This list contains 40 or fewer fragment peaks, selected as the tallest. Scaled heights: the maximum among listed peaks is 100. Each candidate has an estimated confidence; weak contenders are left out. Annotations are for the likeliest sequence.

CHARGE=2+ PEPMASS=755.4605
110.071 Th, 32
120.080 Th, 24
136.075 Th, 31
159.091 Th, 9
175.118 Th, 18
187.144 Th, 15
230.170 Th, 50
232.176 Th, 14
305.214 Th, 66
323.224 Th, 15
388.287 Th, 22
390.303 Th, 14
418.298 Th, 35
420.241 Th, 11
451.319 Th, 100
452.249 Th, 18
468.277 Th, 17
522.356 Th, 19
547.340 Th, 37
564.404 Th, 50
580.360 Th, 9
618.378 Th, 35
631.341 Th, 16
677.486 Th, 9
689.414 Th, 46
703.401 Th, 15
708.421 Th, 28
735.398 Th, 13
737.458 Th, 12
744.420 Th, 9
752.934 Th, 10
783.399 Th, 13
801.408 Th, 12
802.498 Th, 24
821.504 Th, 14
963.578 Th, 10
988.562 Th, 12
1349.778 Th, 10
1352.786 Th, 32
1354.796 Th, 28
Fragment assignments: 451.319 y1 | 522.356 y2 | 708.421 y4 | 821.504 y5 | 963.578 y7 | 418.298 b1 | 547.340 b2 | 618.378 b3 | 689.414 b4 | 802.498 b5 | 988.562 b7 | 390.303 a1 | 305.214 tag ion
Leading candidate: (+304.21)-LEAALGEAK(+304.21)
Match probability: 99%
Chemical formula: C55[13C]14H118N12[15N]4O20
Calculated mass: 1508.9059 Da
Intensity explained: 46%
Cleavages seen: 7 of 8
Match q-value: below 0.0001
Source protein: Prelamin-A/C (Lmna, P48678)
Protein's organism: Mus musculus

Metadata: Taxon: Mus musculus. Sample details: material: chondrocytes; extract: total protein (unenriched); fraction: 05. For digestion, trypsin was used. MS/MS acquired on Orbitrap Fusion Lumos.